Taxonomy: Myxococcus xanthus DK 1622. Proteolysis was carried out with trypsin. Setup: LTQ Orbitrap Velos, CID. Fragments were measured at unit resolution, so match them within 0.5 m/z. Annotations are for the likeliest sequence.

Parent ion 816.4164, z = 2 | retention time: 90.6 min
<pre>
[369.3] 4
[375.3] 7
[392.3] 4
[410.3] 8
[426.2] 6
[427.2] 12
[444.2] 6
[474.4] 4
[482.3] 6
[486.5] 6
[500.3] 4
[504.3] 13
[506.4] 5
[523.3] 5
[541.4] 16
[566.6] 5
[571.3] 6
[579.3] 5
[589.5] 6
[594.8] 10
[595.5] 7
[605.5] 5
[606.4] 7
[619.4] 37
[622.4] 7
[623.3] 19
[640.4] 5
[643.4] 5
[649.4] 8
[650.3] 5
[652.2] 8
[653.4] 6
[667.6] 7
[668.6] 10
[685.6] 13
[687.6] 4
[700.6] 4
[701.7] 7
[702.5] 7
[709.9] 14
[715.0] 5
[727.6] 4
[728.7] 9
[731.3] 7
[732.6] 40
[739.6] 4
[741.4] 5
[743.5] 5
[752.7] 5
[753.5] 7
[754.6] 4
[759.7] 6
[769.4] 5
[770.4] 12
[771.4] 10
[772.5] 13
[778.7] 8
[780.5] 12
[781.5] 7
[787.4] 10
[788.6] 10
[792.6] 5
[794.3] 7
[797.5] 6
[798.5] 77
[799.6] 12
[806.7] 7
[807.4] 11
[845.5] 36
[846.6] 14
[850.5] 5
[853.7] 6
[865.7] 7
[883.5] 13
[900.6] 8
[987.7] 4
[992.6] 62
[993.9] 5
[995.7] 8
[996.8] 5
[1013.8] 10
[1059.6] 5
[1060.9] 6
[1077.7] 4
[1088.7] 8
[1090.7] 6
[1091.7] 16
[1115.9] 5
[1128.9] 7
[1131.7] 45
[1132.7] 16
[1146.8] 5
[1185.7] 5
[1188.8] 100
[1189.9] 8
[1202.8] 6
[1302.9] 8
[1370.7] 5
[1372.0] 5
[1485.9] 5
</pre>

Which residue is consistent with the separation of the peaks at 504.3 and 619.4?
Observed difference: 115.1. Matching residue: aspartate (D). Residue mass: 115.0.

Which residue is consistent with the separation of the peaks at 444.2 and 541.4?
The gap equals 97.2 and corresponds to proline (P), which has a residue mass of 97.1.

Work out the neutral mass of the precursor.
Using (m/z − 1.00728) × 2, the mass is 1630.818 Da.

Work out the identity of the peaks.
375.3 is y3+; 426.2 is b5-H2O+; 427.2 is b5-NH3+; 444.2 is b5+; 504.3 is y4+; 523.3 is b6-H2O+; 541.4 is b6+; 594.8 is y10++; 619.4 is y5+; 622.4 is b7-H2O+; 623.3 is b7-NH3+; 640.4 is b7+; 652.2 is y11++; 732.6 is y6+; 769.4 is b8-H2O+; 770.4 is b8-NH3+; 787.4 is b8+; 807.4 is precursor-H2O++; 845.5 is y7+; 846.6 is y7+ 13C; 883.5 is b9-NH3+; 900.6 is b9+; 992.6 is y8+; 995.7 is b10-H2O+; 996.8 is b10-H2O+ 13C; 1091.7 is y9+; 1188.8 is y10+; 1189.9 is y10+ 13C; 1302.9 is y11+; 1370.7 is b13+

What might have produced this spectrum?
AGSNNPVFLLDEIDK
Match probability: 99%

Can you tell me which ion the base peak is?
m/z 1188.8 represents y10+, namely the last 10 residues (PVFLLDEIDK), charge 1+.

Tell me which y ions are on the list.
y3, y4, y5, y6, y7, y8, y9, y10 and y11.